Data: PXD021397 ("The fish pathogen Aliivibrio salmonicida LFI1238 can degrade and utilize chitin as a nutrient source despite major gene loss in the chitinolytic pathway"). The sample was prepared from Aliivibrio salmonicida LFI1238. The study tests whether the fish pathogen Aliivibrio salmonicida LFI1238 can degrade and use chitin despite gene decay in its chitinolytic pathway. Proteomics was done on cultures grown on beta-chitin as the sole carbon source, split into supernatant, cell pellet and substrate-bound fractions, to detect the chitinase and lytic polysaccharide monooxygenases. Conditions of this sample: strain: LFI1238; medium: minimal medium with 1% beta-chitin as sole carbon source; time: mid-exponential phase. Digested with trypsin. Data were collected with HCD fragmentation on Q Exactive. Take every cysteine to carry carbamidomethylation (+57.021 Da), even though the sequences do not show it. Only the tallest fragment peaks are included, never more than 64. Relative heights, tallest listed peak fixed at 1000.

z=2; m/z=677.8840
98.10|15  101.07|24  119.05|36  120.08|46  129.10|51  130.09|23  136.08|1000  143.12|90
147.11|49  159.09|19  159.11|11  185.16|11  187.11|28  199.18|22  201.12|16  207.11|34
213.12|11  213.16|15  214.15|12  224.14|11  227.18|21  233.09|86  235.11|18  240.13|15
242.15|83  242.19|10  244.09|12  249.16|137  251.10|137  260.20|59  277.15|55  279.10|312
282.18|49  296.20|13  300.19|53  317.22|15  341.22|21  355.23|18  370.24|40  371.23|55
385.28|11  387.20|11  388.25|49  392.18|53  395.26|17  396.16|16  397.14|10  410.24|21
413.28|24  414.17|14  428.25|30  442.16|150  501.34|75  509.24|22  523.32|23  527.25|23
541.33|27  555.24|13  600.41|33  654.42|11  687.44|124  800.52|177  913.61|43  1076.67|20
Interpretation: YDYILSVLQLK
Confidence: 99%
PTMs: none | Chemical formula: C65H103N13O18 | Calculated monoisotopic mass: 1353.7544 Da | Error: -0.7 ppm | Intensity explained: 84% | Backbone bonds with an ion: 9 of 10 | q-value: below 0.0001 | From protein: Outer membrane protein TolC (tolC, B6ELZ6) | Residues: 404-414 | Taxon: Aliivibrio salmonicida | Residues whose order the peaks leave open: Y1-D2
Fragment assignments: 136.08: Y immonium | 279.10: b2 | 800.52: y7 | 442.16: b3 | 251.10: a2 | 249.16: YI-CO internal | 687.44: y6 | 242.15: LQ internal | 501.34: y4 | 260.20: y2 | 371.23: y3-NH3 | 277.15: YI internal | 392.18: DYI internal | 300.19: LSV internal | 129.10: y1-H2O | 282.18: LSV-H2O internal | 388.25: y3 | 147.11: y1 | 913.61: y8 | 370.24: y3-H2O | 600.41: y5 | 428.25: SVLQ internal | 187.11: SV internal | 413.28: ILSV internal | 101.07: Q immonium | 527.25: a4 | 130.09: y1-NH3 | 199.18: IL-CO internal | 227.18: IL internal | 341.22: VLQ internal | 1076.67: y9 | 355.23: LQL internal | 201.12: LS internal | 213.16: VL internal | 414.17: a3 | 555.24: b4 | 214.15: LQ-CO internal | 159.11: SV-CO internal | 185.16: VL-CO internal | 242.19: y2-H2O